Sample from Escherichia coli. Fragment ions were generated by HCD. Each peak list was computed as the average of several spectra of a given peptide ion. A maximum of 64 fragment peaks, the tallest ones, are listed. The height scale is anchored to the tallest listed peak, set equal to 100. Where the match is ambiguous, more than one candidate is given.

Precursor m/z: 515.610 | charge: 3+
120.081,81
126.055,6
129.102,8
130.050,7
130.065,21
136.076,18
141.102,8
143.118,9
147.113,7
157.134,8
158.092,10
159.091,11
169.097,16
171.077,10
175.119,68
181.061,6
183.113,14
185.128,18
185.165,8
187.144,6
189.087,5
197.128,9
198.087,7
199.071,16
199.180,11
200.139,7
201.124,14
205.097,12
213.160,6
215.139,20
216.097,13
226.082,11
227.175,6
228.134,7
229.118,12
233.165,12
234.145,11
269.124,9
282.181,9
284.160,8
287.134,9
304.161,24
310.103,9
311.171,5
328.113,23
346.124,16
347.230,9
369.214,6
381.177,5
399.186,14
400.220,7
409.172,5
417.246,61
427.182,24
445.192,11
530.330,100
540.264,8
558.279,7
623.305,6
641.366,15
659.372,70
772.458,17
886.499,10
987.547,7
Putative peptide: ESEVLTNLEILER
Reliability: firm, 99%
Could also be: none
Mods: none | Monoisotopic mass: 1543.8094 Da | Explained intensity: 63% | Cleavages seen: 10 of 12 | From protein: Uncharacterized oxidoreductase YhhX (yhhX, P46853) | Position in protein: 319-331
Assigned peaks:
158.092	y1-NH3
175.119	y1
185.165	int(VL-CO)
187.144	int(LT-CO)
189.087	a2
197.128	int(LT-H2O)
198.087	int(TN-H2O)
199.071	b2-H2O
199.180	int(IL-CO)
200.139	int(NL-CO)
201.124	int(EV-CO)
213.160	int(VL)
215.139	int(LT)
216.097	int(TN)
227.175	int(IL)
228.134	int(NL)
229.118	int(EV)
287.134	y2-NH3
304.161	y2
328.113	b3-H2O
346.124	b3
400.220	y3-NH3
417.246	y3
427.182	b4-H2O
445.192	b4
530.330	y4
540.264	b5-H2O
558.279	b5
641.366	y5-H2O
659.372	y5
772.458	y6
886.499	y7
987.547	y8